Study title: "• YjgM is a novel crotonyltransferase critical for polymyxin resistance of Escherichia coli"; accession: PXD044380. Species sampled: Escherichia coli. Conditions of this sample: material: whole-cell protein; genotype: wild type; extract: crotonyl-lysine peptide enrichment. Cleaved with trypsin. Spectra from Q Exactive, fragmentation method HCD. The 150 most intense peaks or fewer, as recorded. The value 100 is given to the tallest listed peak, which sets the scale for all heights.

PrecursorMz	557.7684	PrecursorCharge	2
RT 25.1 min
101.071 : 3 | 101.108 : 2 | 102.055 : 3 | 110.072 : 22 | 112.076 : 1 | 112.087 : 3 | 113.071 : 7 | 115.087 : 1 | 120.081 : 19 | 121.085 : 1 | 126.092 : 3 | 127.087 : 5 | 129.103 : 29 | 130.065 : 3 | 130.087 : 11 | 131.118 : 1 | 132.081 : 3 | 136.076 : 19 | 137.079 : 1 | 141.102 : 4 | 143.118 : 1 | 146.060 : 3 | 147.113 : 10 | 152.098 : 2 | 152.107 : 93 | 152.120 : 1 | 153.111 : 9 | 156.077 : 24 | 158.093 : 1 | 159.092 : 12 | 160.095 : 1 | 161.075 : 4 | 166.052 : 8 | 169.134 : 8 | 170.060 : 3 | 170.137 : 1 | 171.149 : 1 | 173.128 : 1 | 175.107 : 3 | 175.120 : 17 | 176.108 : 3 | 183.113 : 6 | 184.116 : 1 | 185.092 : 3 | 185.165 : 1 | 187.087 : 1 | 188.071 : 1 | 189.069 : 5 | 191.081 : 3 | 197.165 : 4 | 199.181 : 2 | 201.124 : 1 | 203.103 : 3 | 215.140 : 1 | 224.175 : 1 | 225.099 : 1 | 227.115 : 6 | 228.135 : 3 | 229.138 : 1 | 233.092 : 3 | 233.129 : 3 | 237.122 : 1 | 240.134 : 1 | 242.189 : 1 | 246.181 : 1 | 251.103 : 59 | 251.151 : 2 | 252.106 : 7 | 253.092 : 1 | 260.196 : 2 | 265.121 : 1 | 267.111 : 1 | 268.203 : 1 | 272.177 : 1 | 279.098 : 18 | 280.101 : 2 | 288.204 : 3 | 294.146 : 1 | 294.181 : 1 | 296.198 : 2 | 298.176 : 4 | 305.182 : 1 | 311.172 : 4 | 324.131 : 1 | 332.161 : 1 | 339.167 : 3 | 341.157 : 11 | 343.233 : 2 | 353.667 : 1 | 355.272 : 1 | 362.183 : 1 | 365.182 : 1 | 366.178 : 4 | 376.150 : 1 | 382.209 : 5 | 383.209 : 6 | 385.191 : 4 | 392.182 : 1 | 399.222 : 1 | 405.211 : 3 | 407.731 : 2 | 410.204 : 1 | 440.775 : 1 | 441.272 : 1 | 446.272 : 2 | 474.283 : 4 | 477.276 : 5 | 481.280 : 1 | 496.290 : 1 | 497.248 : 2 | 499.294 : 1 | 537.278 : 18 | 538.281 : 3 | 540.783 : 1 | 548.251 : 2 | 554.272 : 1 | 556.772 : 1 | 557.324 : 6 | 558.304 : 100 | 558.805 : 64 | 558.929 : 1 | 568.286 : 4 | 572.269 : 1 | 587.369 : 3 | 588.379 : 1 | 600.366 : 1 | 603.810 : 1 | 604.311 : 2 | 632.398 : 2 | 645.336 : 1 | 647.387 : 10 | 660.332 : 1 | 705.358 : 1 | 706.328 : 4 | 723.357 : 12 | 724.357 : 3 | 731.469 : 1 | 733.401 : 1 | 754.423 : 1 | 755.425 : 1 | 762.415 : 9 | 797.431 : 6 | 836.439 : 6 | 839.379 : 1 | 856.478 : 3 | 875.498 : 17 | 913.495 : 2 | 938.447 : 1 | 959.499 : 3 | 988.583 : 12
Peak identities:
mz,ion
156.077,y1 +H
227.115,y2 +A
341.157,y3 +N
537.278,y4 +K[Crotonyl]
723.357,y5 +W
362.183,y5 2+
836.439,y6 +L
279.098,b2 +DY
392.182,b3 +L
324.131,y3-NH3
706.328,y5-NH3
353.667,y5-NH3 2+
251.103,a2
382.209,int K[Crotonyl]NA
496.290,int LWK[Crotonyl]
497.248,int WK[Crotonyl]N
568.286,int WK[Crotonyl]NA
110.072,imm H
136.076,imm Y
159.092,imm W
137.079,imm Y M+1
160.095,imm W M+1
252.106,a2 M+1
280.101,b2 M+1
538.281,y4 M+1
724.357,y5 M+1
Candidate: DYLWK[Crotonyl]NAH (fairly confident)
Mods: crotonylation on K5
Elemental formula: C53H71N13O14
Calculated mass: 1113.5243 Da
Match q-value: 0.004
Protein's organism: Escherichia coli
Peptide ends: one end was not made by the enzyme
Stretches of unproven order: D1-Y2